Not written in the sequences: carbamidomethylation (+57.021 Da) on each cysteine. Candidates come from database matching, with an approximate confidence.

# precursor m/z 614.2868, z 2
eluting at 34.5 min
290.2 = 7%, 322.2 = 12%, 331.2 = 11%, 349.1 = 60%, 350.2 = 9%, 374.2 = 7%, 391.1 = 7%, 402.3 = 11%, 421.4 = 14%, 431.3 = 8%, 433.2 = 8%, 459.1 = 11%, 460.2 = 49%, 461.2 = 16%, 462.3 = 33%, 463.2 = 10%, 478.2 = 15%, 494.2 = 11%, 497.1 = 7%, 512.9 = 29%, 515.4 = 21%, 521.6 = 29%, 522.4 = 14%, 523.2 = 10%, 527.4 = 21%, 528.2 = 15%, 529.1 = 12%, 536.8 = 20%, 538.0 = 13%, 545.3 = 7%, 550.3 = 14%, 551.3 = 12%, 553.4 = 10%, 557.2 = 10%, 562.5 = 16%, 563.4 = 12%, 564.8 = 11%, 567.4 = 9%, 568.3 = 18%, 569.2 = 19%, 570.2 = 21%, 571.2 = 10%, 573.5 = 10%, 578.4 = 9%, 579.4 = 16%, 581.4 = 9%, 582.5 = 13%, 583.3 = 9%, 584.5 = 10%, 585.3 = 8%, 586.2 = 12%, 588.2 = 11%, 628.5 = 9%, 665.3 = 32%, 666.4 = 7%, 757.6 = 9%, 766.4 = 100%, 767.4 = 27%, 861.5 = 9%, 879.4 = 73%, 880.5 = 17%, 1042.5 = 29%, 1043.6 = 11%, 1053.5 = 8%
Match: NAYLTDEVM(ox)R
Confidence: secure
PTMs: oxidation on M9 | Formula: C51H82N14O19S | Monoisotopic mass: 1226.5601 Da | Precursor mass error: -0.9 ppm | Share of listed intensity explained: 44% | Cleavages seen: 8 of 9 | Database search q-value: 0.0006 | Source protein: H(+)-exporting diphosphatase (TCDM_04844, V5BFF6) | Species: Trypanosoma cruzi | Observed mass: 1226.559 Da | Order not fixed by the main ion series: N1-A2
What each peak is:
290.2 = 7% [?], 322.2 = 12% [y2], 331.2 = 11% [b3-H2O], 349.1 = 60% [b3], 350.2 = 9% [b3 isotope], 374.2 = 7% [?], 391.1 = 7% [?], 402.3 = 11% [?], 421.4 = 14% [y3], 431.3 = 8% [y7-H2O++], 433.2 = 8% [?], 459.1 = 11% [?], 460.2 = 49% [?], 461.2 = 16% [?], 462.3 = 33% [b4], 463.2 = 10% [b4 isotope], 478.2 = 15% [?], 494.2 = 11% [?], 497.1 = 7% [?], 512.9 = 29% [?], 515.4 = 21% [?], 521.6 = 29% [?], 522.4 = 14% [?], 523.2 = 10% [?], 527.4 = 21% [?], 528.2 = 15% [?], 529.1 = 12% [?], 536.8 = 20% [?], 538.0 = 13% [?], 545.3 = 7% [b5-H2O], 550.3 = 14% [y4], 551.3 = 12% [?], 553.4 = 10% [?], 557.2 = 10% [?], 562.5 = 16% [?], 563.4 = 12% [?], 564.8 = 11% [?], 567.4 = 9% [?], 568.3 = 18% [?], 569.2 = 19% [?], 570.2 = 21% [?], 571.2 = 10% [?], 573.5 = 10% [?], 578.4 = 9% [?], 579.4 = 16% [?], 581.4 = 9% [?], 582.5 = 13% [?], 583.3 = 9% [?], 584.5 = 10% [?], 585.3 = 8% [?], 586.2 = 12% [?], 588.2 = 11% [?], 628.5 = 9% [?], 665.3 = 32% [y5], 666.4 = 7% [y5 isotope], 757.6 = 9% [?], 766.4 = 100% [y6], 767.4 = 27% [y6 isotope], 861.5 = 9% [?], 879.4 = 73% [y7], 880.5 = 17% [y7 isotope], 1042.5 = 29% [y8], 1043.6 = 11% [y8 isotope], 1053.5 = 8% [b9]

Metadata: The sample derives from Trypanosoma cruzi Dm28c. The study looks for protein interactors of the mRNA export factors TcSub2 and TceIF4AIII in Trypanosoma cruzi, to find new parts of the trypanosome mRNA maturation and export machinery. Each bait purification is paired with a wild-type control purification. Conditions of this sample: strain: Dm28c; genotype: wild type. Proteolysis was carried out with trypsin. Note that the instrument was LTQ Orbitrap XL ETD. Fragment m/z values are accurate only to about 0.5.